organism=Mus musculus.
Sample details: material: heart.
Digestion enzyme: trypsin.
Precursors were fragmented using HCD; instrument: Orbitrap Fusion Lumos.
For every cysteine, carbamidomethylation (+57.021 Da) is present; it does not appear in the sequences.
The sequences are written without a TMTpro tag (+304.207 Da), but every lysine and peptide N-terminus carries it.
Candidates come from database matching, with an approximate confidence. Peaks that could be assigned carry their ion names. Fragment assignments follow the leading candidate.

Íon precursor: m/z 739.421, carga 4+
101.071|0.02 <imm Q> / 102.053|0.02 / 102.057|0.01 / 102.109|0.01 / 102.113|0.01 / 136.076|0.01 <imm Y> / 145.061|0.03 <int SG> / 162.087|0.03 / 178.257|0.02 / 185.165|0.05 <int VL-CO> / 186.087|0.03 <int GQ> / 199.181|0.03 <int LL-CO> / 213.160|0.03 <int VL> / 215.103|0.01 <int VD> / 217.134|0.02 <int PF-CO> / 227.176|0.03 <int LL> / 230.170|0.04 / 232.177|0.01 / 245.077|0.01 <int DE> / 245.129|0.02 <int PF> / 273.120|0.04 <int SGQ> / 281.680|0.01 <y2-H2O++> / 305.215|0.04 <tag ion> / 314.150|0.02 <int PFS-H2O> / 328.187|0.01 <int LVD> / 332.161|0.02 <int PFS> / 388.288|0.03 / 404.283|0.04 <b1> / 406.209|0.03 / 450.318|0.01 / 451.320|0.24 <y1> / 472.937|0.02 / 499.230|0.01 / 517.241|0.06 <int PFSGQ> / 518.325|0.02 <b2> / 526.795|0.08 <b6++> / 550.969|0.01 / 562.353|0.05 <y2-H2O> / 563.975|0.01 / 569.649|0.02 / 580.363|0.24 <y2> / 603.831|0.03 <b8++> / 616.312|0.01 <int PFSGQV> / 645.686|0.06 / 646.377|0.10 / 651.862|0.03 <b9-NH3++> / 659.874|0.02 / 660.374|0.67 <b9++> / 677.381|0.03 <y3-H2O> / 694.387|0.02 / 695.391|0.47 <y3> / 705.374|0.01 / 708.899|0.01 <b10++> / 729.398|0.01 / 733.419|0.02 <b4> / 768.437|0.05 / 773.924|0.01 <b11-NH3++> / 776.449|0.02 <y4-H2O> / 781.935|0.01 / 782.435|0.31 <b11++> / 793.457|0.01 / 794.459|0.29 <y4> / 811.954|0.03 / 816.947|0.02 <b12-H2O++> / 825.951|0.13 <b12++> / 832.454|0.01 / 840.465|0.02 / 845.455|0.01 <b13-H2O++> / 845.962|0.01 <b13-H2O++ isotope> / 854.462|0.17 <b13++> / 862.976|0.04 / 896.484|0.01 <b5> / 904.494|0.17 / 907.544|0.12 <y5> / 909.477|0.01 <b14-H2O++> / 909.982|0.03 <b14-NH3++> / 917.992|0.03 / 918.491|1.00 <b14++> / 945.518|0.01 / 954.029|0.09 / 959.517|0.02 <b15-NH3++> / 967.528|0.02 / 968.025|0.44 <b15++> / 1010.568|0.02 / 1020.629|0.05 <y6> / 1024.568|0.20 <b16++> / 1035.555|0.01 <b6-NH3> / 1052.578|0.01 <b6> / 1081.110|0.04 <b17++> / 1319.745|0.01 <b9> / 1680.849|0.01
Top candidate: VNTNYRPGLPFSGQVLLVDEK
Confidence in the match: 99%
Formula: C122[13C]14H218N30[15N]4O38 | Theoretical neutral mass: 2953.6522 Da | From protein: Pregnancy zone protein (Pzp, Q61838) | Species: Mus musculus | Observed mass: 2953.655 Da | Residues the ladder does not order: T3-N4, P7-G8